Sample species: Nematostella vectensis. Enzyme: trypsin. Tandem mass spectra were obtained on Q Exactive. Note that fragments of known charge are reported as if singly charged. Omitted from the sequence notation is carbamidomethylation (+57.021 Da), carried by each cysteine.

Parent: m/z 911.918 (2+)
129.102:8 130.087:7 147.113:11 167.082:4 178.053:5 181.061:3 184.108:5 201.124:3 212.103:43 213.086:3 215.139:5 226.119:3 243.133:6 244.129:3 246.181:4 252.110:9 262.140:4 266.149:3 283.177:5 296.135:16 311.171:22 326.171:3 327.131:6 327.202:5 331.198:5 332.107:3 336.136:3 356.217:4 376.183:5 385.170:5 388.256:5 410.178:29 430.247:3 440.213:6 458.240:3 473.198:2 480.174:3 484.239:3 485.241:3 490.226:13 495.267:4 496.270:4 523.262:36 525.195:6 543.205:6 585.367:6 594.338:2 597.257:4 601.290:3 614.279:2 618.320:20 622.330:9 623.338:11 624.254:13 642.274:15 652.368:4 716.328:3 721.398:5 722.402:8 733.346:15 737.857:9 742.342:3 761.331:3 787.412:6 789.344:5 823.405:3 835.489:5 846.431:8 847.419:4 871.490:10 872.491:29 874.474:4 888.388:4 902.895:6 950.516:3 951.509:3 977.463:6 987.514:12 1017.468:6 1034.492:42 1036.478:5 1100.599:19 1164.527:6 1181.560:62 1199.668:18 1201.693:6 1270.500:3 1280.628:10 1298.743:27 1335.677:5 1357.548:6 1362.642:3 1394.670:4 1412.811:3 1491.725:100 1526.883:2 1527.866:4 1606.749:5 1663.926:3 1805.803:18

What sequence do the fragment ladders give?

Precursor m/z 911.918 at 2+ works out to 1821.821 Da neutral mass.

y fragments, read from the C-terminus, starting with one water and one proton (19.018):
y1 147.113: +128.095 = K
y2 262.140: +115.027 = D
y3 376.183: +114.043 = N
y4 490.226: +114.043 = N
y5 618.320: +128.094 = K
y6 733.346: +115.026 = D
y7 846.431: +113.085 = L/I
y8 977.463: +131.032 = M
y9 1034.492: +57.029 = G
y10 1181.560: +147.068 = F
y11 1280.628: +99.068 = V
y12 1394.670: +114.042 = N
y13 1491.725: +97.055 = P
y14 1606.749: +115.024 = D
Between the last y ion and the whole peptide (MH+): 216.08 = maybe D + T, or E + S; order not shown

b ladder (N-terminus first), start = proton (1.007):
b? 332.107: +331.100 = an open gap
b? 543.205: +211.098 = maybe N + P; order not shown
b? 642.274: +99.069 = V
b? 789.344: +147.070 = F

From these steps alone: (216.08 Da)DPNVFGMLDKNNDK. Any L could be I.

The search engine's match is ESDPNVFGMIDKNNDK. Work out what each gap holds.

216.08 Da is ES, whose residues add up to 216.075.
Total: 1821.820 Da calculated, 1821.821 Da from the precursor.

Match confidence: high
Peak labels: 129.102 = y1-H2O+; 130.087 = y1-NH3+; 147.113 = y1+; 184.108 = PN-CO internal; 212.103 = PN internal; 213.086 = DP internal; 244.129 = y2-H2O+; 262.140 = y2+; 311.171 = PNV internal; 327.131 = DPN internal; 332.107 = b3+; 336.136 = FGM internal; 376.183 = y3+; 458.240 = PNVF internal; 473.198 = y4-NH3+; 490.226 = y4+; 525.195 = b5-H2O+; 543.205 = b5+; 601.290 = y5-NH3+; 614.279 = a6+; 618.320 = y5+; 642.274 = b6+; 733.346 = y6+; 737.857 = y13-NH3++; 789.344 = b7+; 846.431 = y7+; 977.463 = y8+; 1017.468 = y9-NH3+; 1034.492 = y9+; 1164.527 = y10-NH3+; 1181.560 = y10+; 1280.628 = y11+; 1394.670 = y12+; 1491.725 = y13+; 1606.749 = y14+